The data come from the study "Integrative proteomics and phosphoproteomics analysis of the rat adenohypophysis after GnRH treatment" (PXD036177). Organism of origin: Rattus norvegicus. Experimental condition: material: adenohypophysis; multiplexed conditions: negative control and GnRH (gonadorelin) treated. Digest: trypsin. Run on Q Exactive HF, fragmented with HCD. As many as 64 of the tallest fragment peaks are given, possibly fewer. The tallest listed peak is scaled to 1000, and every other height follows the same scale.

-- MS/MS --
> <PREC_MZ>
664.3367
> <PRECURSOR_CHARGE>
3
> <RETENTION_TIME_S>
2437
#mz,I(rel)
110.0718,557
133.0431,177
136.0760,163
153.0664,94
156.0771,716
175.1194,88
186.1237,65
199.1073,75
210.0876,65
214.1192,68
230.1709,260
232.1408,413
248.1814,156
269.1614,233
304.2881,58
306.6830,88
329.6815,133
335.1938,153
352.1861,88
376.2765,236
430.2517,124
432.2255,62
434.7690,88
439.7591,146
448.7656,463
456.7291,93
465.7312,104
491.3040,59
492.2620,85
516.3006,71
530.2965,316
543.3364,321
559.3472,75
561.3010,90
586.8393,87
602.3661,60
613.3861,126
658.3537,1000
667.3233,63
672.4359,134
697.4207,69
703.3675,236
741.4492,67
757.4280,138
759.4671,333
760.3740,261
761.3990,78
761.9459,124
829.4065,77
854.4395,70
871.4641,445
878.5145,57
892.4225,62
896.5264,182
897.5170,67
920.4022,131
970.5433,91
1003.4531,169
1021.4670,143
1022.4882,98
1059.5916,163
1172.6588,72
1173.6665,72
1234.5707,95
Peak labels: 133.04 is imm. C(cam), 175.12 is y1, 230.17 is intact tag, 232.14 is y2, 329.68 is y6 2+, 430.25 is b2, 543.34 is b3, 561.30 is y5, 658.35 is y6, 703.37 is b4, 757.43 is y7, 854.44 is y8-NH3, 871.46 is y8, 970.54 is y9, 1003.45 is b7-H2O, 1021.47 is b7, 1234.57 is b9
Call: [TMT6plex]-EALC[Carbamidomethyl]GC[Carbamidomethyl]TVNVPTLDGR
Confidence: 99%
Modified residues: a TMT 6/10/11-plex tag on the N-terminus, carbamidomethylation on C4 and carbamidomethylation on C6 | Molecular formula: C79[13C]4H140N23[15N]O28S2 | Calculated mass: 1989.9815 Da | Error: +3.4 ppm | Matched intensity: 37% | Bonds covered: 10 of 15 | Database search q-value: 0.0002 | Taxon: Rattus norvegicus | Observed mass: 1989.988 Da | Residues whose order the peaks leave open: E1-A2, G5-T7, T12-D14